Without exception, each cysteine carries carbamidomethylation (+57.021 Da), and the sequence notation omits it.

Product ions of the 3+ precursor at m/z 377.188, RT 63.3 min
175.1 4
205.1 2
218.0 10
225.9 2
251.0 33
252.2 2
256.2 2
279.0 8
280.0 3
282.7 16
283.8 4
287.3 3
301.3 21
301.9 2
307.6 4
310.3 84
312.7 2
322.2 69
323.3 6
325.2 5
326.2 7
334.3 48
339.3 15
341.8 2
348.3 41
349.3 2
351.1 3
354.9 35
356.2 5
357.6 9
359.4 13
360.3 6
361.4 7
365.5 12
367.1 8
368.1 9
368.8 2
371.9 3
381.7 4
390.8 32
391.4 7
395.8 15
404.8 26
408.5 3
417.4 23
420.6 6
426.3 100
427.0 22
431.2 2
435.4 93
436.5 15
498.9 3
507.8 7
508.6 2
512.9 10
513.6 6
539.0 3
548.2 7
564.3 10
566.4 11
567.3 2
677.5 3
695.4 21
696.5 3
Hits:
#1 DYREMLFR, 0.99
Modified residues: none; Calculated mass: 1128.5386 Da; Cleavages seen: 6 of 7; Measured neutral mass: 1128.542 Da; Residues whose order the peaks leave open: R3-E4
Marked peaks: 175.1 y1 | 282.7 b4++ | 322.2 y2 | 348.3 y5++ or b5++ | 395.8 b6-H2O++ | 404.8 b6++ | 417.4 y6-H2O++ or y3-H2O | 426.3 y6++ | 435.4 y3 | 436.5 y3 M+1 | 507.8 y7++ | 564.3 b4 | 566.4 y4 | 567.3 y4 M+1 | 695.4 b5 or y5

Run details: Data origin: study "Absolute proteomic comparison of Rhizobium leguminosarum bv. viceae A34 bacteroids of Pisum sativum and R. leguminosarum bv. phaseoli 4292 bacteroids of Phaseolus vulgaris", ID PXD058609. Digest: trypsin. Instrument: LTQ Orbitrap; fragmentation: CID. MS2 resolution: low (0.5 m/z tolerance).